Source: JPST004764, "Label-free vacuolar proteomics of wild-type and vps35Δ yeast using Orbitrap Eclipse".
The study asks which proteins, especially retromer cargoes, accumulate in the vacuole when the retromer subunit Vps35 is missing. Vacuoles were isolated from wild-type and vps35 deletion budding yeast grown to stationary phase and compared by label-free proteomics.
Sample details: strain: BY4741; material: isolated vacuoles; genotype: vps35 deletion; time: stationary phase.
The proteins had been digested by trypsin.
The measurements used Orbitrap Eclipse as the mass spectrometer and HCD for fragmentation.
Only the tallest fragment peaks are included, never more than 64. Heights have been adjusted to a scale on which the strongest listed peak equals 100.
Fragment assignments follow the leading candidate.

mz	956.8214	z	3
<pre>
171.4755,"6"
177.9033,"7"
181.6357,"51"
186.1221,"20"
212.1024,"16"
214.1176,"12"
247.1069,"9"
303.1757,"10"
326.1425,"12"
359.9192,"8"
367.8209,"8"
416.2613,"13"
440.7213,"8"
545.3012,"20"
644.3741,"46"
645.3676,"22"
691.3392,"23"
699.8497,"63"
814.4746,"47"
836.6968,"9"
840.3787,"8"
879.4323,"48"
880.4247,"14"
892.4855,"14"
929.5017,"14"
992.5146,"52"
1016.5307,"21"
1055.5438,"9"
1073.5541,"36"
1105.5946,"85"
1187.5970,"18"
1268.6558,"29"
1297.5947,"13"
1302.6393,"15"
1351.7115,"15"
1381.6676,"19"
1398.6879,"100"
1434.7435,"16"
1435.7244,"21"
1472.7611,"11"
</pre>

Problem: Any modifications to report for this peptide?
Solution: No modifications to list.

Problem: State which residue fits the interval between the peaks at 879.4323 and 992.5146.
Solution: The gap comes to 113.0823. The residue that fits is leucine or isoleucine (L/I), residue mass 113.0841.

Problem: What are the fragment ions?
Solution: 303.18 = y2 +QR, 416.26 = y3 +I, 545.30 = y4 +E, 644.37 = y5 +V, 814.47 = y7 +GI, 929.50 = y8 +D, 1016.53 = y9 +S, 1073.55 = y10 +G, 1187.60 = y11 +N, 1398.69 = y13 +PN, 699.85 = y13 2+, 214.12 = b2 +NV, 879.43 = b8, 992.51 = b9 +L, 1105.59 = b10 +I, 1268.66 = b11 +Y, 1055.54 = y10-H2O, 1381.67 = y13-NH3, 691.34 = y13-NH3 2+, 186.12 = a2, 212.10 = internal-PN, 326.14 = internal-PNN

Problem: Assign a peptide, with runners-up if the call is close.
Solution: NVNEATHILIYTTPNNGSDGIVEIQR (0.99)

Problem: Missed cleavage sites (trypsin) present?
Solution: No.

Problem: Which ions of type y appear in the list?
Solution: y2, y3, y4, y5, y7, y8, y9, y10, y11 and y13.

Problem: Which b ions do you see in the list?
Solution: b2, b8, b9, b10 and b11.

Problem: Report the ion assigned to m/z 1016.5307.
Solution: m/z 1016.5307 represents y9, namely the last 9 residues (SDGIVEIQR), charge 1+.